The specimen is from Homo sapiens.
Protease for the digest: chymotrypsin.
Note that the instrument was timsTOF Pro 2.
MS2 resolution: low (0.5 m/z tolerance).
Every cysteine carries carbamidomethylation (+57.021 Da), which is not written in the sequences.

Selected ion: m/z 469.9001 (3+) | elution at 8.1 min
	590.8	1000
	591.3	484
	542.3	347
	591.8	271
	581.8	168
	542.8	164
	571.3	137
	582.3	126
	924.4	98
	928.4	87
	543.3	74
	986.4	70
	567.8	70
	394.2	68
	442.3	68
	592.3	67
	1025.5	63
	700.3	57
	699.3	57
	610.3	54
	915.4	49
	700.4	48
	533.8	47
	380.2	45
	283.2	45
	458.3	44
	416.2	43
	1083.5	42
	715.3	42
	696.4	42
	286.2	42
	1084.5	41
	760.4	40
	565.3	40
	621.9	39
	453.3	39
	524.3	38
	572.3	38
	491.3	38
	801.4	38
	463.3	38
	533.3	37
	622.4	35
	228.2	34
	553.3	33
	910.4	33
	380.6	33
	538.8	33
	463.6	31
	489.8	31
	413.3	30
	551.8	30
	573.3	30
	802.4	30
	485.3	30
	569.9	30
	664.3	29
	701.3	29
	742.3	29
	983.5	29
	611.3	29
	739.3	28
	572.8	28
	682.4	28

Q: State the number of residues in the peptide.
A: Residues: 13.

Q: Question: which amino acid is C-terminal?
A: H, histidine.

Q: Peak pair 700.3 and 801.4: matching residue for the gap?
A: Measured gap 101.1 versus residue mass 101.0: a match to threonine (T).

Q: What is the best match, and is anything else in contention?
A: VQPPANTEEGKTH - high, 99%

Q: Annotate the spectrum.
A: 442.3 (y(4)), 571.3 (y(5)), 700.3 (y(6)), 801.4 (y(7)), 915.4 (y(8)), 458.3 (y(8)++), 986.4 (y(9)), 1083.5 (y(10)), 542.3 (y(10)++), 590.8 (y(11)++), 228.2 (b(2)), 553.3 (y(5)-H2O), 581.8 (y(11)-H2O++), 572.3 (y(5) 13C)

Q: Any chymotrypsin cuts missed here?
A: No missed cleavages.

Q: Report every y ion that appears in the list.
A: y4, y5, y6, y7, y8, y9, y10 and y11.

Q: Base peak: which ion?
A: The ion y(11)++ accounts for m/z 590.8: the last 11 residues (PPANTEEGKTH), charge 2+.

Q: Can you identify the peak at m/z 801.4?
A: Assignment for m/z 801.4: y(7), i.e. the last 7 residues (TEEGKTH), charge 1+.